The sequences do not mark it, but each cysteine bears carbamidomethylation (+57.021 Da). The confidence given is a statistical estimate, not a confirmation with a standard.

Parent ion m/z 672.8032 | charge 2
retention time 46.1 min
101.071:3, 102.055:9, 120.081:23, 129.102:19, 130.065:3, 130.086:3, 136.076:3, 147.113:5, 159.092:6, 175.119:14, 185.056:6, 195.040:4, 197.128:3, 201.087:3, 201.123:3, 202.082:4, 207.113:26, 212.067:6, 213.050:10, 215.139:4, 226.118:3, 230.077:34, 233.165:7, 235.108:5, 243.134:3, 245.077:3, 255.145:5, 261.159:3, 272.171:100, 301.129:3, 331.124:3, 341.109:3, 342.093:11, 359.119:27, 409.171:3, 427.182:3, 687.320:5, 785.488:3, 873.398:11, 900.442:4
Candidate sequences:
- DNEIWNWDPR [near certain, 99%]
Mods: none; Calculated mass: 1343.5895 Da; Error: +1.8 ppm; Share of listed intensity explained: 65%; Cleavages seen: 6 of 9; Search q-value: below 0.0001; Precursor neutral mass: 1343.592 Da; Residues whose order the peaks leave open: D1-N2, N6-D8
Peak assignments: 102.055 E immonium, 159.092 W immonium, 175.119 y1, 202.082 a2, 212.067 b2-18, 213.050 b2-17, 215.139 int EI-28, 230.077 b2, 243.134 int EI, 255.145 y2-17, 272.171 y2, 301.129 int WN, 331.124 a3, 341.109 b3-18, 342.093 b3-17, 359.119 b3, 687.320 y5, 873.398 y6

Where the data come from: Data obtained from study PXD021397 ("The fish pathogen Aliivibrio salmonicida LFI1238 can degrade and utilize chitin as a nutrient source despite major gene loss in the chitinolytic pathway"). Source species: Aliivibrio salmonicida LFI1238. Conditions of this sample: strain: LFI1238; medium: minimal medium with 1% beta-chitin as sole carbon source; time: mid-exponential phase. Protein digestion was performed with trypsin. The fragmentation method was HCD, and the measurements were made on Q Exactive.